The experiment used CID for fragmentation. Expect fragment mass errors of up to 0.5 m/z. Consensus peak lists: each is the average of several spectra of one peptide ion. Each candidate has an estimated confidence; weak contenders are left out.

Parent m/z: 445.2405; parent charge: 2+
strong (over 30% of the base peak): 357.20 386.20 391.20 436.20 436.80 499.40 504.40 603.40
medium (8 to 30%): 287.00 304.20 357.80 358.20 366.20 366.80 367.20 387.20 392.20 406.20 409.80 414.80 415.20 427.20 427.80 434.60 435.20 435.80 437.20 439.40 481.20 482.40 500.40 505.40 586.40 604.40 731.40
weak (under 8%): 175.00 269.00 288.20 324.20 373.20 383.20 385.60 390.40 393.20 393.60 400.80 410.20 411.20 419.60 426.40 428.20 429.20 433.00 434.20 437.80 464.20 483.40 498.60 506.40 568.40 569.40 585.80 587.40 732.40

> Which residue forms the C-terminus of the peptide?
Arginine, i.e. R.

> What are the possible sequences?
ASQVLSER [high, 99%]

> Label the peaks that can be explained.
{"y2": 304.20, "y3": 391.20, "y4": 504.40, "y5": 603.40, "y6": 731.40, "y6(2+)": 366.20, "y7(2+)": 409.80, "b4": 386.20, "b5": 499.40, "b6": 586.40, "y3-18": 373.20, "b6-18": 568.40, "parent-18(2+)": 436.20, "b4 13C": 387.20, "y3 13C": 392.20, "b5 13C": 500.40, "y4 13C": 505.40, "y5 13C": 604.40, "y6 13C": 732.40}

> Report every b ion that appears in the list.
b4, b5 and b6.

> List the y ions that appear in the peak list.
y2, y3, y4, y5, y6 and y7.

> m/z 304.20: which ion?
The peak at m/z 304.20 is assigned to y2, which represents the last 2 residues (ER), charge 1+.